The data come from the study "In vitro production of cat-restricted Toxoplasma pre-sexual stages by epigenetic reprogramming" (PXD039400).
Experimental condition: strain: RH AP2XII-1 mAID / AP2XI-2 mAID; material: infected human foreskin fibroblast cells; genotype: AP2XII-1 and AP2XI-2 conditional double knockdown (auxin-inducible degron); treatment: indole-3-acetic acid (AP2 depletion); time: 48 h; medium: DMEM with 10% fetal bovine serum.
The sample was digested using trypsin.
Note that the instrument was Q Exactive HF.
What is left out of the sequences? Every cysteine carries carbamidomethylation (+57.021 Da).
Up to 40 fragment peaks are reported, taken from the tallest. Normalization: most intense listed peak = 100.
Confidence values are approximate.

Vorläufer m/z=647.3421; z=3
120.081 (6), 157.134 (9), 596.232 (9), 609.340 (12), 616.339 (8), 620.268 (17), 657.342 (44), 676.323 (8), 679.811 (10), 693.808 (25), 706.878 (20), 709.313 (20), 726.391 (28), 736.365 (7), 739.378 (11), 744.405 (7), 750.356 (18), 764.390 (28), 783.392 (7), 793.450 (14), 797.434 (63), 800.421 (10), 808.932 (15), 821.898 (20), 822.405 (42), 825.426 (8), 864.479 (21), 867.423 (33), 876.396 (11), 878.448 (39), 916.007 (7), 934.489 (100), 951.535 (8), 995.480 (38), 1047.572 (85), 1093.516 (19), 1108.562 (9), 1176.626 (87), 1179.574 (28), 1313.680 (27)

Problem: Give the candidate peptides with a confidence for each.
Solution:
1) ALLDDVHELHAFLYQR	99%

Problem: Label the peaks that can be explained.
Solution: 726.39 (y5); 797.43 (y6); 934.49 (y7); 1047.57 (y8); 1176.63 (y9); 1313.68 (y10); 657.34 (y10 2+); 706.88 (y11 2+); 821.90 (y13 2+); 878.45 (y14 2+); 764.39 (b7); 157.13 (a2); 120.08 (imm. F)

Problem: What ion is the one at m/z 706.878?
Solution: m/z 706.878 is identified as y11 2+, representing the last 11 residues (VHELHAFLYQR), charge 2+.

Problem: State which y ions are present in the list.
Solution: y5, y6, y7, y8, y9, y10, y11, y13 and y14.

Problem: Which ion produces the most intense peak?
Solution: The peak at m/z 934.489 comes from y7, that is, the last 7 residues (HAFLYQR), charge 1+.

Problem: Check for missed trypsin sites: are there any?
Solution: None were missed.